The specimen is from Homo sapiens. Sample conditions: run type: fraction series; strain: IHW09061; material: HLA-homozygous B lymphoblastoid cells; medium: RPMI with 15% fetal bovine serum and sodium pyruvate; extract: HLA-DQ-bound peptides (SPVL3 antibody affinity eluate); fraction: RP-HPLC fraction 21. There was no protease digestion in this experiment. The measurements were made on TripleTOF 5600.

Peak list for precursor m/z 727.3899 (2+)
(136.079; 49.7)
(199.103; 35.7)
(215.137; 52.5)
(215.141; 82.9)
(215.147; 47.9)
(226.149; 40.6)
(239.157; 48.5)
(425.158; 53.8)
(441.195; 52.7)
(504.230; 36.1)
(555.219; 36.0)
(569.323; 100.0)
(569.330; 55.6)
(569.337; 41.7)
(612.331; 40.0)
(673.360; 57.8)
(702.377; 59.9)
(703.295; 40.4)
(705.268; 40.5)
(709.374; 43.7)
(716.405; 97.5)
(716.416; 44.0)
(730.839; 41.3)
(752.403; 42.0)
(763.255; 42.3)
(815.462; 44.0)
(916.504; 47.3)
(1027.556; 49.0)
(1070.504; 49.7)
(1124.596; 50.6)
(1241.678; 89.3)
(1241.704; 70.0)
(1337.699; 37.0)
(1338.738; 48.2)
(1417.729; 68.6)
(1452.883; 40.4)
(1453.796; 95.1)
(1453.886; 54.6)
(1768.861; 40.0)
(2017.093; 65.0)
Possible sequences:
- DPPEVTVFPKEPV: secure
Modifications: none; Monoisotopic mass: 1452.7500 Da; Bonds covered: 7 of 12; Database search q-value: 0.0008; From protein: HLA class II histocompatibility antigen, DP alpha 1 chain (HLA-DPA1, P20036); Taxon: Homo sapiens; Order taken from the database: P3-V5, P9-E11, P12-V13
Peak identities:
(136.079; 49.7) ?
(199.103; 35.7) ?
(215.137; 52.5) ?
(215.141; 82.9) y2
(215.147; 47.9) ?
(226.149; 40.6) ?
(239.157; 48.5) ?
(425.158; 53.8) ?
(441.195; 52.7) ?
(504.230; 36.1) ?
(555.219; 36.0) ?
(569.323; 100.0) ?
(569.330; 55.6) y5
(569.337; 41.7) ?
(612.331; 40.0) y11-H2O^2
(673.360; 57.8) PEVTVF internal
(702.377; 59.9) ?
(703.295; 40.4) ?
(705.268; 40.5) ?
(709.374; 43.7) ?
(716.405; 97.5) y6
(716.416; 44.0) ?
(730.839; 41.3) ?
(752.403; 42.0) ?
(763.255; 42.3) ?
(815.462; 44.0) y7
(916.504; 47.3) y8
(1027.556; 49.0) ?
(1070.504; 49.7) ?
(1124.596; 50.6) ?
(1241.678; 89.3) y11
(1241.704; 70.0) ?
(1337.699; 37.0) ?
(1338.738; 48.2) y12
(1417.729; 68.6) ?
(1452.883; 40.4) ?
(1453.796; 95.1) ?
(1453.886; 54.6) ?
(1768.861; 40.0) ?
(2017.093; 65.0) ?